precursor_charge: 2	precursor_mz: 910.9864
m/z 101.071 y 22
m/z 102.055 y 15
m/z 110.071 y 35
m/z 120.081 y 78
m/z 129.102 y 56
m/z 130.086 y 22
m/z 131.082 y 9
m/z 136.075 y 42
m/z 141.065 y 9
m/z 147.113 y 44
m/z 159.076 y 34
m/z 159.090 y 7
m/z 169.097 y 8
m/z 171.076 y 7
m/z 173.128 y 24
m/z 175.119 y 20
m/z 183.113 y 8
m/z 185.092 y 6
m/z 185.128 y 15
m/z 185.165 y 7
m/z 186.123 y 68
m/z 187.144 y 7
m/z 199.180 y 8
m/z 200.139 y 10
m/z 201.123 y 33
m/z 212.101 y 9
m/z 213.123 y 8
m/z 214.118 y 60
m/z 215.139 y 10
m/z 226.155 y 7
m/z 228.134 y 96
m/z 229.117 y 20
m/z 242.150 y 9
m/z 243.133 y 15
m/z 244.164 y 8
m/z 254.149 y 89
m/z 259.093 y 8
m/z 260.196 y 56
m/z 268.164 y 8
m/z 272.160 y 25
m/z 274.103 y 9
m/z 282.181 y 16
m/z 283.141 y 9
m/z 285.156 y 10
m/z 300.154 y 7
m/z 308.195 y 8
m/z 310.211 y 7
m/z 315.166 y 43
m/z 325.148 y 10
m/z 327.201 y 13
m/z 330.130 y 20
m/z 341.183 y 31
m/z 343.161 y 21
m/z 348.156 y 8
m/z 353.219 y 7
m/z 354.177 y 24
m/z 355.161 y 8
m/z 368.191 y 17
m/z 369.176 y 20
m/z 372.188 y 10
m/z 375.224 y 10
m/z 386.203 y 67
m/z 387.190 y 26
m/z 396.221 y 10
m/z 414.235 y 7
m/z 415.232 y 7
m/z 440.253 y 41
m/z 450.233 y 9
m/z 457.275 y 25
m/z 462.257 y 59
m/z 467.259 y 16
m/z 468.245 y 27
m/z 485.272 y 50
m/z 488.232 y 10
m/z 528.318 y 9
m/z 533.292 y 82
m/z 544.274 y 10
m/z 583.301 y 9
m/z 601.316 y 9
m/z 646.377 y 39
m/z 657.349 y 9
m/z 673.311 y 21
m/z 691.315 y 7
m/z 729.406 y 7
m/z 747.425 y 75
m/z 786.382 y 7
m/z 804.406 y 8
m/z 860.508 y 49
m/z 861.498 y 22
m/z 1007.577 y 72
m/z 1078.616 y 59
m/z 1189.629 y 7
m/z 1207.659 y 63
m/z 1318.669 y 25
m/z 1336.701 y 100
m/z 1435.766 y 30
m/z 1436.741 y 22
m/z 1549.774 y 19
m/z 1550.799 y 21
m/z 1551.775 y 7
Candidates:
* ASINVEEAFLTLASDIK	very high, 99%
Modifications: none; Chemical formula: C81H133N19O28; Precursor mass error: +0.8 ppm; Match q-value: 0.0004
Explained peaks:
immonium E: 102.06
immonium F: 120.08
y1-H2O: 129.10
y1-NH3: 130.09
a2: 131.08
b2-H2O: 141.07
y1: 147.11
b2: 159.08
int(SI-CO): 173.13
int(SI-H2O): 183.11
int(LA): 185.13
int(NV-CO): 186.12
int(LT-CO): 187.14
int(IN-CO): 200.14
int(SI): 201.12
int(NV): 214.12
int(LT): 215.14
int(IN): 228.13
int(VE): 229.12
a3: 244.16
b3-H2O: 254.15
int(EE): 259.09
y2: 260.20
b3: 272.16
int(ASD): 274.10
int(SIN): 315.17
int(NVE-H2O): 325.15
int(INV): 327.20
int(EEA): 330.13
int(NVE): 343.16
int(EAF): 348.16
b4-H2O: 368.19
b4-NH3: 369.18
y3: 375.22
b4: 386.20
int(LASD): 387.19
int(SINV): 414.24
a5: 457.28
y4: 462.26
b5-H2O: 467.26
b5-NH3: 468.25
b5: 485.27
y5: 533.29
y6: 646.38
y7: 747.43
y8: 860.51
y9: 1007.58
y10: 1078.62
y11: 1207.66
y12: 1336.70
y13: 1435.77

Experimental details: The sample was prepared from Drosophila melanogaster. Sample details: strain: w1118; material: ovary; genotype: wild type (control); time: 3-5 days old; treatment: Nxf3 immunoprecipitation; extract: anti-Nxf3 immunoprecipitate, on-bead trypsin digest. Proteins were cut into peptides with trypsin. Spectra were recorded on Q Exactive HF using HCD fragmentation.